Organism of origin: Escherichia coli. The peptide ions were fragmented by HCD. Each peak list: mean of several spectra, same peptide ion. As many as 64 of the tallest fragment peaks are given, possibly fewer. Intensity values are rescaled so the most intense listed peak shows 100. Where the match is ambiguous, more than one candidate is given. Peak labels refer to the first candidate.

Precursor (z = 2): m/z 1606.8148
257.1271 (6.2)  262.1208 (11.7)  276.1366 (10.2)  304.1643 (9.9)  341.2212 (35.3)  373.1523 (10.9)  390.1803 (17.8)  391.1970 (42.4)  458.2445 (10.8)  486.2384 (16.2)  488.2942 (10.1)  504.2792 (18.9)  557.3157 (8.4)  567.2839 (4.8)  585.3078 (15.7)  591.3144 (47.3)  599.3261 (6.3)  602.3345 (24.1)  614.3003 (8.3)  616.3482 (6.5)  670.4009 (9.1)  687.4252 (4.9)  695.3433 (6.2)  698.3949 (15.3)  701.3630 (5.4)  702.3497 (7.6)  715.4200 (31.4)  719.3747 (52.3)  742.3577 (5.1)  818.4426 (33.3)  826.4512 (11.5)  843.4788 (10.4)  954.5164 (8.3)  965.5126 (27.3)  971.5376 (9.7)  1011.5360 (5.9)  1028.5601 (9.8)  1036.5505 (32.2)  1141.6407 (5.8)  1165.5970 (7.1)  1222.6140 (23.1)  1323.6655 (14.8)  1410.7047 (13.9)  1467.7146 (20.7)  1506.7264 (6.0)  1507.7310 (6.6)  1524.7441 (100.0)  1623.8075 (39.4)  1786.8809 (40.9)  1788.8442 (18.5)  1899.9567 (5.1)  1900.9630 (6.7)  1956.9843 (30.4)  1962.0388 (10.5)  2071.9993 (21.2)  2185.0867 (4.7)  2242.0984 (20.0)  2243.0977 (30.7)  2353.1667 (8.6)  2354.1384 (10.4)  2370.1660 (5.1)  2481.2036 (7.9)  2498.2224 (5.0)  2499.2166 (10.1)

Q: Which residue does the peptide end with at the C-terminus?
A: Arginine (R)

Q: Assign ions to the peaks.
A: 304.16 = y2+, 391.20 = y3+, 504.28 = y4+, 591.31 = y5+, 719.37 = y6+, 818.44 = y7+, 965.51 = y8+, 1036.55 = y9+, 1165.60 = y10+, 1222.61 = y11+, 1323.67 = y12+, 1410.70 = y13+, 1467.71 = y14+, 1524.74 = y15+, 1623.81 = y16+, 1786.88 = y17+, 1899.96 = y18+, 1956.98 = y19+, 2072.00 = y20+, 2185.09 = y21+, 2242.10 = y22+, 2370.17 = y23+, 2498.22 = y24+, 341.22 = b3+, 488.29 = b4+, 602.33 = b5+, 715.42 = b6+, 843.48 = b7+, 971.54 = b8+, 1028.56 = b9+, 1141.64 = b10+, 701.36 = y6-H2O+, 702.35 = y6-NH3+, 1506.73 = y15-H2O+, 2353.17 = y23-NH3+, 2481.20 = y24-NH3+, 585.31 = b5-NH3+, 698.39 = b6-NH3+, 826.45 = b7-NH3+, 954.52 = b8-NH3+, 1011.54 = b9-NH3+, 687.43 = a6+, 257.13 = internal-QQ, 262.12 = internal-FN, 276.14 = internal-QF, 390.18 = internal-QFN, 1507.73 = y15-H2O+ isotope, 1900.96 = y18+ isotope, 2243.10 = y22+ isotope, 2354.14 = y23-NH3+ isotope, 2499.22 = y24+ isotope

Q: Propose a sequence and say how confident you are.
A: LVQFNIQQGIDGLYVGGSTGEAFVQSLSER, 0.99